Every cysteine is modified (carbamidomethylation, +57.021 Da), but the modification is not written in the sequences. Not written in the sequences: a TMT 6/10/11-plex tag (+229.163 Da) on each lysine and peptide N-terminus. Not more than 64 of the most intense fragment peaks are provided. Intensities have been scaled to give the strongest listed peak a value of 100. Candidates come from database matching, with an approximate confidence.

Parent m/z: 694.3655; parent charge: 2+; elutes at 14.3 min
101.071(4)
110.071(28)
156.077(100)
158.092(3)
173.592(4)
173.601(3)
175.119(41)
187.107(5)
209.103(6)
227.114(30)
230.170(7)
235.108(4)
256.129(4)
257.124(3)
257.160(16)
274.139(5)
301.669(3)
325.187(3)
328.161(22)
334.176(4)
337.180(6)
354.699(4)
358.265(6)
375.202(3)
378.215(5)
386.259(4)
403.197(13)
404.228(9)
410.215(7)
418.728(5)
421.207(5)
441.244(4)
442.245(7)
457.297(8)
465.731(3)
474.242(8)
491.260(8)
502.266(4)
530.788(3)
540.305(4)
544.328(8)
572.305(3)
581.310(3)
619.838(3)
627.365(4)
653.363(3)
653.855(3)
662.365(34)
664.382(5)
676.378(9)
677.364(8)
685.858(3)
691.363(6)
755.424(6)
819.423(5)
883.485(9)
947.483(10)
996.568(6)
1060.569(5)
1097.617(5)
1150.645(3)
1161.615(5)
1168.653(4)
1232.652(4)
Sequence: GVASM[+15.9949]QQITAH - 99%
Mods: oxidation on M5; Share of listed intensity explained: 59%; Bond coverage: 9 of 10; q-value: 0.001; Measured neutral mass: 1386.716 Da; Order not shown by the fragments: G1-V2
Labelled peaks: immonium Q at 101.071 | immonium H at 110.071 | y1+ at 156.077 | y2-H2O+ at 209.103 | y2+ at 227.114 | tag ion at 230.170 | internal-QQ at 257.124 | y3+ at 328.161 | a2+ at 358.265 | b2+ at 386.259 | y4+ at 441.244 | b3+ at 457.297 | b4+ at 544.328 | b5-CH4SO+ at 627.365 | precursor-CH4SO++ at 662.365 | b5+ at 691.363 | b6-CH4SO+ at 755.424 | b6+ at 819.423 | b7-CH4SO+ at 883.485 | b7+ at 947.483 | b8-CH4SO+ at 996.568 | b8+ at 1060.569 | b9-CH4SO+ at 1097.617 | b9+ at 1161.615 | b10-CH4SO+ at 1168.653 | b10+ at 1232.652

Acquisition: The sample material stems from Oceanidesulfovibrio marinus. Recorded for this sample: run type: fraction series; strain: CS1; material: cells. The enzyme used for digestion was trypsin. Precursors were fragmented using HCD; instrument: Q Exactive Plus.